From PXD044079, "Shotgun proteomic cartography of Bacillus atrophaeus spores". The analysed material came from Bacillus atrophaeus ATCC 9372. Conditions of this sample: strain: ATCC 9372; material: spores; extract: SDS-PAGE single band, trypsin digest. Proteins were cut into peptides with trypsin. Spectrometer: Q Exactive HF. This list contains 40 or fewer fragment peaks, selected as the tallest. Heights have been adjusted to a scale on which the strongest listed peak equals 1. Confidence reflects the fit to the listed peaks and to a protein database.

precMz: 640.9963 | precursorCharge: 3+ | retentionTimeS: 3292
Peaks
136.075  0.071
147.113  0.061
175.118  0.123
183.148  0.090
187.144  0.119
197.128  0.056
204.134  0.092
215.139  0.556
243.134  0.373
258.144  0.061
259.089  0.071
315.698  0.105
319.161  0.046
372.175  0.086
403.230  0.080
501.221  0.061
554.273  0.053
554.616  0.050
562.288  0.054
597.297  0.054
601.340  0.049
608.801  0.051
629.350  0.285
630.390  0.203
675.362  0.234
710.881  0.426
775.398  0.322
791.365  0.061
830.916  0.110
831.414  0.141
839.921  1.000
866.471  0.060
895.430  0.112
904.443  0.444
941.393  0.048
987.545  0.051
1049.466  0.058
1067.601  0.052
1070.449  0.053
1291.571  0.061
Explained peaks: y_1 +R at 175.118, y_3 +VE at 403.230, y_5 +VK at 630.390, y_5++ at 315.698, y_8 +IED at 987.545, y_11++ +GGR at 629.350, y_12++ +Y at 710.881, y_13++ +E at 775.398, y_14++ +E at 839.921, y_15++ +E at 904.443, b_2 +LE at 243.134, b_3 +E at 372.175, b_4 +E at 501.221, b_11 at 1291.571, y_14-H2O++ at 830.916, y_14-NH3++ at 831.414, y_15-H2O++ at 895.430, a_2 at 215.139, immonium Y at 136.075
Best hit: LEEEYGGRIEDVKVER
Estimated probability: 99%
Modified residues: none
Formula: C82H133N23O30
Calculated monoisotopic mass: 1919.9589 Da
Precursor mass error: +4.3 ppm
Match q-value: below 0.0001
Source protein: Serine protein kinase (BATR1942_02085, A0ABM5LUF4)
Location: 174-189
Precursor neutral mass: 1919.967 Da
Residues the ladder does not order: G6-R8, I9-D11, V12-K13, V14-E15